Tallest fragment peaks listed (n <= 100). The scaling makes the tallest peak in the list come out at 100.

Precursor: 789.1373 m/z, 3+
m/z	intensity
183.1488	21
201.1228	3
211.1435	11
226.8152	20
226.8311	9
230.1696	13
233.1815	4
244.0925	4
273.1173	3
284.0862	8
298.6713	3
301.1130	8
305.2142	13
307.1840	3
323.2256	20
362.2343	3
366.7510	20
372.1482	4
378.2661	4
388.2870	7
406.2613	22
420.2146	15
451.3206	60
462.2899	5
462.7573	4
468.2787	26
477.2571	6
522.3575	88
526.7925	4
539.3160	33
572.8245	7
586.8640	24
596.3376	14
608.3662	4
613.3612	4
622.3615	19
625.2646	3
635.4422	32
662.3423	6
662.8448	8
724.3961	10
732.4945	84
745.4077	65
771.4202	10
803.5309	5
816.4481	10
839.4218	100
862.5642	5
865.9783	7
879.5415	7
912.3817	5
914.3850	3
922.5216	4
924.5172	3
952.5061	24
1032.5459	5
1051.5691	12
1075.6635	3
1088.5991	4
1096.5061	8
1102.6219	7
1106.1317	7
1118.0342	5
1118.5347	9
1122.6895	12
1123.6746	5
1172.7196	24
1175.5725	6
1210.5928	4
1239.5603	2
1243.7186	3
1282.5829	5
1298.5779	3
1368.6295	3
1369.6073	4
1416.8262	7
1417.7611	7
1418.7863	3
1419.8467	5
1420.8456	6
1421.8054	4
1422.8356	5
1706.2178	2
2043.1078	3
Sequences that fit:
1. [+304.2071]-ES[+27.9949]YK[+304.2071]VPYGAVLAK[+304.2071] | highly likely, 85%
PTMs: a TMTpro tag on the N-terminus, formylation on S2, a TMTpro tag on K4 and a TMTpro tag on K13
Molecular formula: C92[13C]21H180N18[15N]6O29
Explained intensity: 27%
Bonds covered: 7 of 12
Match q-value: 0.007
Neutral mass: 2364.390 Da
What each peak is:
mz,ion
451.3206,y1
522.3575,y2
635.4422,y3
862.5642,y6
1122.6895,y8
572.8245,b4++
1243.7186,b5
622.3615,b5++
816.4481,b9++
865.9783,b10++
922.5216,b11++
613.3612,b5-H2O++
406.2613,a1
305.2142,whole tag

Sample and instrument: Enzyme: trypsin. MS/MS acquired on Orbitrap Fusion Lumos.